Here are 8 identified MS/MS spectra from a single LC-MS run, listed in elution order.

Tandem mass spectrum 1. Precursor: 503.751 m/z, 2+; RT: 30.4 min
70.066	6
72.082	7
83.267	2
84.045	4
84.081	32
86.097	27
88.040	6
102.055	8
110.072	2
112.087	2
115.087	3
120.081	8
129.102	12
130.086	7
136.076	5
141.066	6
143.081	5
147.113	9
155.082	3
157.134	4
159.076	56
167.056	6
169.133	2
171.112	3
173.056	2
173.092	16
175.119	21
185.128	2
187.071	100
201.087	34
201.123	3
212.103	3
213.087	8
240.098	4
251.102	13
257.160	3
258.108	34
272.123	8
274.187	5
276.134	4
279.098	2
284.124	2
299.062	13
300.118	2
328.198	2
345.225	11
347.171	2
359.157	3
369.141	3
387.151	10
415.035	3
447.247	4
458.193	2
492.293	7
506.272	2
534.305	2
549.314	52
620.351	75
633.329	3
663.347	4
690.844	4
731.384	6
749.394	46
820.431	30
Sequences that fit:
#1 DAAEAGFAVR | 99%
Calculated monoisotopic mass: 1005.4880 Da
Marked peaks: V immonium at 72.082, E-H2O immonium at 84.045, a1 at 88.040, E immonium at 102.055, R-NH3 immonium at 112.087, int AA-CO at 115.087, F immonium at 120.081, int AA at 143.081, a2 at 159.076, int AV at 171.112, int AE-CO at 173.092, y1 at 175.119, b2 at 187.071, int AE at 201.087, b3-H2O at 240.098, y2-NH3 at 257.160, b3 at 258.108, int AAE at 272.123, y2 at 274.187, int AGF at 276.134, y3-NH3 at 328.198, y3 at 345.225, int AGFA at 347.171, a4 at 359.157, b4-H2O at 369.141, b4 at 387.151, b5 at 458.193, y4 at 492.293, y5 at 549.314, y6 at 620.351, y7-H2O at 731.384, y7 at 749.394, y8 at 820.431

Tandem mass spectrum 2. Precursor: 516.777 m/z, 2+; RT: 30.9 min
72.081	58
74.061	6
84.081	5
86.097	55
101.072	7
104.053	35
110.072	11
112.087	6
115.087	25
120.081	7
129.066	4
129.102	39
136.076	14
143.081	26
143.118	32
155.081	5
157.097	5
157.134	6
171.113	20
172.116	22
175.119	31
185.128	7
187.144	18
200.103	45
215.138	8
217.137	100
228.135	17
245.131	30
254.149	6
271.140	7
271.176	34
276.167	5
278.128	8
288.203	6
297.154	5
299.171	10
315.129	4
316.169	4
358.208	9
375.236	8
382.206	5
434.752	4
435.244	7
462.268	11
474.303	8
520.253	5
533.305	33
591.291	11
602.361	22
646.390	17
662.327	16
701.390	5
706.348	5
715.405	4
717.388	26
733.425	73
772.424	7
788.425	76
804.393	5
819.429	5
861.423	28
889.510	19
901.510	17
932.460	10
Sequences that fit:
#1 MLADQVVTR | 99%
Calculated monoisotopic mass: 1031.5434 Da
Marked peaks: V immonium at 72.081, T immonium at 74.061, L/I immonium at 86.097, Q immonium at 101.072, M immonium at 104.053, R-NH3 immonium at 112.087, int LA-CO at 157.134, y1 at 175.119, int LA at 185.128, a2 at 217.137, int QV at 228.135, b2 at 245.131, y2 at 276.167, int ADQ at 315.129, b3 at 316.169, y3-NH3 at 358.208, y3 at 375.236, y4 at 474.303, y5 at 602.361, y6 at 717.388, y7 at 788.425, y8 at 901.510

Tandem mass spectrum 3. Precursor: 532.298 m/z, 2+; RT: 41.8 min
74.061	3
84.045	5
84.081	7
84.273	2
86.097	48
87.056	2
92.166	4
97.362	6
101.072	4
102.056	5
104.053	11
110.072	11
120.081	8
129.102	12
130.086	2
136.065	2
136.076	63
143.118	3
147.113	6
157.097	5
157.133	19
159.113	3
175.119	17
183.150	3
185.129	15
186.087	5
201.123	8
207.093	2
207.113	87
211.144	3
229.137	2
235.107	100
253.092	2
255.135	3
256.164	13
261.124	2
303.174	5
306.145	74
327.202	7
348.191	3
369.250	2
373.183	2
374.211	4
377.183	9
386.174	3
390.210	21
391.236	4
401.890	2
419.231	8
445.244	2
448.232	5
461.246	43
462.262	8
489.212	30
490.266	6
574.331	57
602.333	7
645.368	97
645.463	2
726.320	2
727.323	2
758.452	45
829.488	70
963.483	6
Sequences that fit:
#1 AYALALASQR | 99%
Calculated monoisotopic mass: 1062.5822 Da
Marked peaks: Q-NH3 immonium at 84.045, L/I immonium at 86.097, Q immonium at 101.072, Y immonium at 136.076, int AL-CO at 157.133, y1 at 175.119, int AL at 185.129, a2 at 207.113, b2 at 235.107, int ALA at 256.164, y2 at 303.174, b3 at 306.145, int YAL at 348.191, int ALAL at 369.250, y3-NH3 at 373.183, y3 at 390.210, a4 at 391.236, b4 at 419.231, y4 at 461.246, b5 at 490.266, y5 at 574.331, y6 at 645.368, y7 at 758.452, y8 at 829.488

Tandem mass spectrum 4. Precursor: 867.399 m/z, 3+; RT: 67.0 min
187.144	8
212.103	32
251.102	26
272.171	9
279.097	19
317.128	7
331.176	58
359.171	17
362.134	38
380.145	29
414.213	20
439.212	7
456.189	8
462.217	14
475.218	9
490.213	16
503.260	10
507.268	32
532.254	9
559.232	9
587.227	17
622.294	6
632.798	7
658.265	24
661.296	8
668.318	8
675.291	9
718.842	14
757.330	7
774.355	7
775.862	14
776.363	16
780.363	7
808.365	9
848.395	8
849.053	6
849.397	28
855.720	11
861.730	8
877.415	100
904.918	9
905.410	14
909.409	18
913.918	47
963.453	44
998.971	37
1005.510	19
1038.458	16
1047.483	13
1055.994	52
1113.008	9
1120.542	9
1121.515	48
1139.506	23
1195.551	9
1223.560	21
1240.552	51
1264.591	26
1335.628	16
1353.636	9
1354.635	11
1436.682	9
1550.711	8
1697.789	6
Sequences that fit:
#1 GPGFMNAVEFNTAGSDKPSADFANR | 99%
Calculated monoisotopic mass: 2599.1762 Da
Marked peaks: b3 at 212.103, int MNA at 317.128, a4 at 331.176, b4 at 359.171, y8++ at 439.212, a5 at 462.217, b5 at 490.213, y9++ at 503.260, y4 at 507.268, b6-NH3 at 587.227, y5 at 622.294, y12++ at 632.798, b7-NH3 at 658.265, y13++ at 668.318, b7 at 675.291, y14++ at 718.842, b8-NH3 at 757.330, b8 at 774.355, y15++ at 775.862, y15++ isotope at 776.363, y7 at 780.363, y24+++ at 848.395, y16++ at 849.397, prec-NH3+++ at 861.730, y8 at 877.415, y17-H2O++ at 904.918, y17-NH3++ at 905.410, y17++ at 913.918, y18++ at 963.453, y19++ at 998.971, y9 at 1005.510, b21-H2O++ at 1038.458, y20++ at 1055.994, y21-NH3++ at 1113.008, y10 at 1120.542, y21++ at 1121.515, y23++ at 1223.560, y12 at 1264.591, y13 at 1335.628, y14 at 1436.682, y15 at 1550.711, y16 at 1697.789

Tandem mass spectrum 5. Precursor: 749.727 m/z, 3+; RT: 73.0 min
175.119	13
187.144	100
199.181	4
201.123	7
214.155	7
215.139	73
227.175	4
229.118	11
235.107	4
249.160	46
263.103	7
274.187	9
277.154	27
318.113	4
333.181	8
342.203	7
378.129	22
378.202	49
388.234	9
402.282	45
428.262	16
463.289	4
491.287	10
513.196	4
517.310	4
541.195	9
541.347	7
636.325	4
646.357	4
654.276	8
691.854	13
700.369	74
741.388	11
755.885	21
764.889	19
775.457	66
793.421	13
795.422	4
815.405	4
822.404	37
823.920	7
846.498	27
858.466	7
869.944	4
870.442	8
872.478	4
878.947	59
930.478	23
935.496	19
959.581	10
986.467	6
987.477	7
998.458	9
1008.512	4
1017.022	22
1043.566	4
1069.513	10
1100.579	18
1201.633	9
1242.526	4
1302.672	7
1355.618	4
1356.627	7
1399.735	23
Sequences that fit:
#1 TLYILDEPTTGLHFEDVRK | 99%
Calculated monoisotopic mass: 2246.1583 Da
Marked peaks: a2 at 187.144, int IL-CO at 199.181, int LD-CO at 201.123, b2 at 215.139, int IL at 227.175, int LD at 229.118, int LY-CO at 249.160, int LY at 277.154, int ILD at 342.203, b3 at 378.202, y3 at 402.282, a4 at 463.289, b4 at 491.287, y4 at 517.310, y5 at 646.357, y12-NH3++ at 691.854, y12++ at 700.369, y13-H2O++ at 755.885, y13++ at 764.889, y6 at 793.421, y14++ at 822.404, y15-H2O++ at 869.944, y15-NH3++ at 870.442, y15++ at 878.947, y7 at 930.478, y16++ at 935.496, y17-NH3++ at 1008.512, y17++ at 1017.022, y8 at 1043.566, y9 at 1100.579, y10 at 1201.633, y11 at 1302.672, y12 at 1399.735

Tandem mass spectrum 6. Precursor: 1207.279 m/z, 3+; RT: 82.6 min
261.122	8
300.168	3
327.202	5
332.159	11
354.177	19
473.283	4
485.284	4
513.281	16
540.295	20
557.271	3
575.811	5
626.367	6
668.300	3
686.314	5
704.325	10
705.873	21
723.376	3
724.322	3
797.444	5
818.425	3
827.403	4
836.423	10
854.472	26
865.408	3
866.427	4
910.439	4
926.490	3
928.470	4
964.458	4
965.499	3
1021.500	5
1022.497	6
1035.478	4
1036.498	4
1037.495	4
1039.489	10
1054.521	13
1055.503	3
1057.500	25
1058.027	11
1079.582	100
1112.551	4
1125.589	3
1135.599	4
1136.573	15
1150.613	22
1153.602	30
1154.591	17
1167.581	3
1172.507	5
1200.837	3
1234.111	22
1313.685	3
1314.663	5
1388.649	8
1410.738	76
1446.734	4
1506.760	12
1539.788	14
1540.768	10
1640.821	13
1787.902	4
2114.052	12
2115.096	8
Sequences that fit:
#1 GGVLWINGQEVPQQPAGTFTEPYAPQGPQQSLPK | 90%
Calculated monoisotopic mass: 3618.8107 Da
Marked peaks: int PY at 261.122, int LW at 300.168, b4 at 327.202, int PYA at 332.159, int PQQ at 354.177, a5 at 485.284, b5 at 513.281, y10++ at 540.295, int PYAPQ at 557.271, y11++ at 575.811, b6 at 626.367, y13++ at 705.873, b7-NH3 at 723.376, b8 at 797.444, y8 at 854.472, y9-NH3 at 965.499, b10-NH3 at 1037.495, b10 at 1054.521, y10 at 1079.582, y21-H2O++ at 1112.551, b11-H2O at 1135.599, b11-NH3 at 1136.573, y11 at 1150.613, b11 at 1153.602, y23++ at 1234.111, y12 at 1313.685, y13 at 1410.738, b14 at 1506.760, y14 at 1539.788, y15 at 1640.821, y16 at 1787.902, y20 at 2114.052

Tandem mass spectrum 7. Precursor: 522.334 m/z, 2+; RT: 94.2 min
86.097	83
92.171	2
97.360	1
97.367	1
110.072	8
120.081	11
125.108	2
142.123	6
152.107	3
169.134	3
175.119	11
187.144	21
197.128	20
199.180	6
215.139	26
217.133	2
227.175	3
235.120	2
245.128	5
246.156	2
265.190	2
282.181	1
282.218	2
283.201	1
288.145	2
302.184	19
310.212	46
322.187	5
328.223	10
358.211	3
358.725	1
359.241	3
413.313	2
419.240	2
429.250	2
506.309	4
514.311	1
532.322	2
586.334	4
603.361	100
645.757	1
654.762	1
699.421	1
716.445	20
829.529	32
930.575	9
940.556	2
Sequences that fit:
#1 LTLLPFIAR | 99%
Calculated monoisotopic mass: 1042.6539 Da
Marked peaks: L/I immonium at 86.097, F immonium at 120.081, y1 at 175.119, a2 at 187.144, b2-H2O at 197.128, int LL-CO at 199.180, b2 at 215.139, int PF-CO at 217.133, int LL at 227.175, int PF at 245.128, y2 at 246.156, y5++ at 302.184, b3-H2O at 310.212, b3 at 328.223, int LPF at 358.211, y6++ at 358.725, y3 at 359.241, int PFIA at 429.250, y4 at 506.309, y5-NH3 at 586.334, y5 at 603.361, y6-NH3 at 699.421, y6 at 716.445, y7 at 829.529, y8 at 930.575

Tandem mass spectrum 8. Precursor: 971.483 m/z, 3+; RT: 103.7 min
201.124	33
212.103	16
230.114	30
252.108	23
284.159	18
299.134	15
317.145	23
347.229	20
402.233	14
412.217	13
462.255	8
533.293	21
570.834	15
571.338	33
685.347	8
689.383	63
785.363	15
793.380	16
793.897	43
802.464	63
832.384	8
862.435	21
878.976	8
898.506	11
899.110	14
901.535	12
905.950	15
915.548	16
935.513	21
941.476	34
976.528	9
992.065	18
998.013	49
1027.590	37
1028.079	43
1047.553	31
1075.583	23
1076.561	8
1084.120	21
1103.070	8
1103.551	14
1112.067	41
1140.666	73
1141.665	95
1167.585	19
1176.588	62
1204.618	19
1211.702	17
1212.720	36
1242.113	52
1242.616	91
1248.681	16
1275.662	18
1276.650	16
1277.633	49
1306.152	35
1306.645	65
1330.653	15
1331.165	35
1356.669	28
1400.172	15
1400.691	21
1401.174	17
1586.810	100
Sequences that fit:
#1 LSTGAMEEVLASHPDVAECAVIGVADSLK | 90%
Marked peaks: b2 at 201.124, int TGA-H2O at 212.103, int TGA at 230.114, b3-H2O at 284.159, int STGA at 317.145, y3 at 347.229, b5-H2O at 412.217, y4 at 462.255, y5 at 533.293, y7 at 689.383, y16++ at 793.897, y8 at 802.464, y17++ at 862.435, y9 at 901.535, y18++ at 905.950, y19++ at 941.476, y20++ at 998.013, y21++ at 1047.553, y11 at 1075.583, y22-H2O++ at 1103.070, y22++ at 1112.067, y23-H2O++ at 1167.585, y23++ at 1176.588, y12 at 1204.618, y24++ at 1242.113, y24++ isotope at 1242.616, y13 at 1275.662, y25++ at 1277.633, y26++ at 1306.152, y26++ isotope at 1306.645, y27++ at 1356.669, y28++ at 1400.172, y16 at 1586.810

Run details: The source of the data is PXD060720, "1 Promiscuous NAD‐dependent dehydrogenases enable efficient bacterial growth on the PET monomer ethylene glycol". The sample originates from Paracoccus denitrificans SD1. Sample conditions: material: cells. Proteins were digested with trypsin. Instrument and fragmentation method: Orbitrap Exploris 480, HCD.